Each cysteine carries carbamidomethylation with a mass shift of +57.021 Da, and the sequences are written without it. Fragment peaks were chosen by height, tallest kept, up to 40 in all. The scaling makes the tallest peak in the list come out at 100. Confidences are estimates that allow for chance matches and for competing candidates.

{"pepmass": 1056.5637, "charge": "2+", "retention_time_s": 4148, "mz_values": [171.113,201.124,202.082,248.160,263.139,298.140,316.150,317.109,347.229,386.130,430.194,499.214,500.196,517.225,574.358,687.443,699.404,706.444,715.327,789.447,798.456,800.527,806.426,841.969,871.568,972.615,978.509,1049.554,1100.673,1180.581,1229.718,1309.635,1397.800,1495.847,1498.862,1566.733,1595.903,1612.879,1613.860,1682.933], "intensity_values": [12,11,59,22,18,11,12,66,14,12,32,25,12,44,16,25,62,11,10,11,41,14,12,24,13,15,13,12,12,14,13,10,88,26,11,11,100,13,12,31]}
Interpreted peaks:
201.12  int. LS
202.08  b2
248.16  y2
298.14  int. PAE
316.15  int. SDL
317.11  b3
347.23  y3
430.19  b4
499.21  b5-H2O
500.20  b5-NH3
517.23  b5
574.36  y5
687.44  y6
699.40  y13 2+
715.33  b7
789.45  y15-H2O 2+
798.46  y15 2+
800.53  y7
841.97  y16 2+
871.57  y8
972.62  y9
1100.67  y10
1229.72  y11
1397.80  y13
1498.86  y14
1595.90  y15
1682.93  y16
Plausible peptides:
* NSDLSPTPAEQTAILNLVTK, 99%
Modifications: none
Elemental formula: C91H154N24O33
Theoretical neutral mass: 2111.1110 Da
Mass error: +0.9 ppm
Share of listed intensity explained: 82%
Backbone bonds with an ion: 15 of 19
Source protein: DZF domain-containing protein (PSYICH_LOCUS2487, A0A9P0G872)
Measured neutral mass: 2111.113 Da
Order taken from the database: N1-S2, P8-A9, N16-L17, T19-K20

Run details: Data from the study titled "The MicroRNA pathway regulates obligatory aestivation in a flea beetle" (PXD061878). Species sampled: Psylliodes chrysocephalus. Protease for the digest: trypsin. Fragmentation by HCD; spectra measured on Q Exactive.